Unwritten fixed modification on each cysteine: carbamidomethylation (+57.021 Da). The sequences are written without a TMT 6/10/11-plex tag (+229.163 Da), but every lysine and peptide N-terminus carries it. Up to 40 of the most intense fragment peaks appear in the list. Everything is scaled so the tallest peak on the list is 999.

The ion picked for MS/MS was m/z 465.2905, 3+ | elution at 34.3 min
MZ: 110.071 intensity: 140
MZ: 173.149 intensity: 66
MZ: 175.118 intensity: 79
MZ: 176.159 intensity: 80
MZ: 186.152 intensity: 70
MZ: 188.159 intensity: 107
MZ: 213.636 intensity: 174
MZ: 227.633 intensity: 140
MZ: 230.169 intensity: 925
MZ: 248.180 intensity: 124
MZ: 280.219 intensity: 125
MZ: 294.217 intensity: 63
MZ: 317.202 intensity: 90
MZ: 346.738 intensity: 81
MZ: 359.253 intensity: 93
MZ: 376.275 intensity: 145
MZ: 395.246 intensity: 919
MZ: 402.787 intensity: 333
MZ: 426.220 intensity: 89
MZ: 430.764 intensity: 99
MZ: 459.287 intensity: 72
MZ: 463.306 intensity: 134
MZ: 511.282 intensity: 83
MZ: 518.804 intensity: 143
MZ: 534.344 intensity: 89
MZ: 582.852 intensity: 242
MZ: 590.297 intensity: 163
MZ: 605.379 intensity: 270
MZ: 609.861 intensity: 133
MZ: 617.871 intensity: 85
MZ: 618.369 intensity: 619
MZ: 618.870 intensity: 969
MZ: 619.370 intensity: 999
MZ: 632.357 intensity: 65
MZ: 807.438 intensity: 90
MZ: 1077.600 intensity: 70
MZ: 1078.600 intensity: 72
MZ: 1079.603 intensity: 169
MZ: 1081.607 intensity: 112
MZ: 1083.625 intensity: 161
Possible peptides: {"KSDAASK": "99%"}
Modified residues: only the fixed ones | Monoisotopic mass: 1392.8545 Da | Cleavages seen: 5 of 6 | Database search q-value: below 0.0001 | Protein: Eukaryotic translation initiation factor 3 subunit M (Eif3m, Q99JX4) | Position in protein: 177-183 | Residues the ladder does not order: S2-D3
Interpreted peaks:
230.169  intact tag
294.217  b1(2+)
376.275  y1
395.246  b3(2+)
430.764  b4(2+)
459.287  parent-H2O(3+)
463.306  y2
534.344  y3
605.379  y4
807.438  y6

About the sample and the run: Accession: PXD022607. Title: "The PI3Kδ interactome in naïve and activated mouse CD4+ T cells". The sample is from Mus musculus. Sample details: material: CD4+ T cell blasts; extract: streptavidin affinity purification; mixed: p110δ-AviTag vs control pull-down, unstimulated vs TCR-stimulated. Digestion: trypsin. Fragment spectra were generated by HCD and measured on Q Exactive Plus.